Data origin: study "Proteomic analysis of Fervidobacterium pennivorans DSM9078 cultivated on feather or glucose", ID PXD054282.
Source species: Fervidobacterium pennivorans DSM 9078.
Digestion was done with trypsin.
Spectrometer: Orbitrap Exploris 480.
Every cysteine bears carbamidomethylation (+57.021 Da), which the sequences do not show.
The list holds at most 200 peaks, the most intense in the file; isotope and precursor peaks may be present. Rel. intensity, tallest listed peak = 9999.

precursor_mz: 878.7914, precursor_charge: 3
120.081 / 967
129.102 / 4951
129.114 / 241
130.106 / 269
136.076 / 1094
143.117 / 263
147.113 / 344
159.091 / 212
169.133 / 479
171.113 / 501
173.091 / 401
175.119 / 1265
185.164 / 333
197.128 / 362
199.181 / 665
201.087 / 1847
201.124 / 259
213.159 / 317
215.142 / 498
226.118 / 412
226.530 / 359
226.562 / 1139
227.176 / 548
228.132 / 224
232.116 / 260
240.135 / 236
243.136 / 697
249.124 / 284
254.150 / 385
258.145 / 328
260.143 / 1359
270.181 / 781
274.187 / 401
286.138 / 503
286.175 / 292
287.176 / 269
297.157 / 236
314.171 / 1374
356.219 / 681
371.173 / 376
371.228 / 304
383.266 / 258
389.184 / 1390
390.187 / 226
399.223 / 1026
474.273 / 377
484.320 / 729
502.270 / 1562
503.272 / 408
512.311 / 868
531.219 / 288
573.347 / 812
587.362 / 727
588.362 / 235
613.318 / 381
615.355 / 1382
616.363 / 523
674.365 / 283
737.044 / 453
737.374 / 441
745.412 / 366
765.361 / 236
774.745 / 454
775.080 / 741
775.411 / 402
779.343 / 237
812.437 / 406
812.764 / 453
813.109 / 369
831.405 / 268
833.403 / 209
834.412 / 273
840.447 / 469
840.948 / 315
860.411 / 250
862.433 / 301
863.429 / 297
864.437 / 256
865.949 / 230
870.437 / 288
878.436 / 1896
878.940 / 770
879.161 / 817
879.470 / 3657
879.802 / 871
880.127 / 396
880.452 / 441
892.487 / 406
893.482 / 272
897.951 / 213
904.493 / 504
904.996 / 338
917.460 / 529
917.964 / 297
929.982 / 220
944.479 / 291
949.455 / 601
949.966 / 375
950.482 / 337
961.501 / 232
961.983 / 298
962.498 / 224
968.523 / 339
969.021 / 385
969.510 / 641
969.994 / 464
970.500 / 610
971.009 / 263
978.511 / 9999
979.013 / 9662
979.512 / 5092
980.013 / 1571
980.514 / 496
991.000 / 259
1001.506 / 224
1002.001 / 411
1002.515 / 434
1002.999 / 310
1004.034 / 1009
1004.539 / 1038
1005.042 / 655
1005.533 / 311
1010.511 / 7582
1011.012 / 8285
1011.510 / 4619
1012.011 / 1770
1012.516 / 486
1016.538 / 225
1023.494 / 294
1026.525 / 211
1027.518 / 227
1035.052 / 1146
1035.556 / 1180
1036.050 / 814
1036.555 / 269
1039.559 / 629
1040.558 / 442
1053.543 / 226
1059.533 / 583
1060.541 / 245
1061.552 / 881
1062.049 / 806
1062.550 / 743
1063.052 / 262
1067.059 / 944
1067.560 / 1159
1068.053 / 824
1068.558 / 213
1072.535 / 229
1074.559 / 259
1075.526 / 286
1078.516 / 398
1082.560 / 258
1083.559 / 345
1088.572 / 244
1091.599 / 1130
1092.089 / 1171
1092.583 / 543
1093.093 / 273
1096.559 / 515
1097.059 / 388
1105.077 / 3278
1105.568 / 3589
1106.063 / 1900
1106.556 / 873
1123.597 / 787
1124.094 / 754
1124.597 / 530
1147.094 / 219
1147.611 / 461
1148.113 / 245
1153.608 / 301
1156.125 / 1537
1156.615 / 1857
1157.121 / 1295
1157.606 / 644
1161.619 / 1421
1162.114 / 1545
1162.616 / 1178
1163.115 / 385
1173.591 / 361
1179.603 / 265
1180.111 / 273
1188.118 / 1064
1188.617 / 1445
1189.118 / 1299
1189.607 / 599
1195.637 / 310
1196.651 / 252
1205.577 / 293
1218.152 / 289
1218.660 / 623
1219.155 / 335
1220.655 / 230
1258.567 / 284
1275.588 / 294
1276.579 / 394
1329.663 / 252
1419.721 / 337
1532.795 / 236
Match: MKELIPQAYEELIQIM[Oxidation]DRLER (confidence 90%)
Modified residues: oxidation on M16
Chemical formula: C115H192N30O36S2
Calculated monoisotopic mass: 2633.3557 Da
Intensity explained: 48%
Source protein: Pyruvate, phosphate dikinase (Ferpe_0884, H9UBV4)
Location: 299-319
Species: Fervidobacterium pennivorans
Neutral mass: 2633.352 Da
Order taken from the database: M1-K2, E10-D17, R18-E20
Peak identities: 978.511 (y16-CH4SO++), 979.013 (y16-CH4SO++ M+1), 1011.012 (y16++ M+1), 1010.511 (y16++), 979.512 (y16-CH4SO++ M+2), 1011.510 (y16++ M+2), 1012.011 (y16++ M+3), 980.013 (y16-CH4SO++ M+3), 502.270 (b4), 1156.125 (y19-CH4SO++), 1188.617 (y19++ M+1), 389.184 (b3), 615.355 (b5), 260.143 (b2), 1189.118 (y19++ M+2), 175.119 (y1), 1035.556 (y17-CH4SO++ M+1), 1067.560 (y17++ M+1), 1035.052 (y17-CH4SO++), 1091.599 (y18-CH4SO++), 136.076 (Y immonium), 1188.118 (y19++), 1067.059 (y17++), 1068.053 (y17++ M+2), 1036.050 (y17-CH4SO++ M+2), 573.347 (y4), 1123.597 (y18++), 1124.094 (y18++ M+1), 587.362 (a5), 356.219 (ELI internal), 1059.533 (y8-NH3), 1124.597 (y18++ M+2), 616.363 (b5 M+1), 1002.001 (y16-NH3++), 503.272 (b4 M+1), 474.273 (a4), 371.173 (b3-H2O), 371.228 (KEL internal), 862.433 (y13++), 961.983 (y15++), 1180.111 (y19-NH3++ M+1), 1036.555 (y17-CH4SO++ M+3), 1179.603 (y19-NH3++), 1074.559 (b9), 1060.541 (y8-NH3 M+1), 129.114 (R immonium), 297.157 (PQA internal), 588.362 (a5 M+1), 390.187 (b3 M+1), 1001.506 (y16-H2O++), 929.982 (y15-CH4SO++), 897.951 (y14++), 1068.558 (y17++ M+3)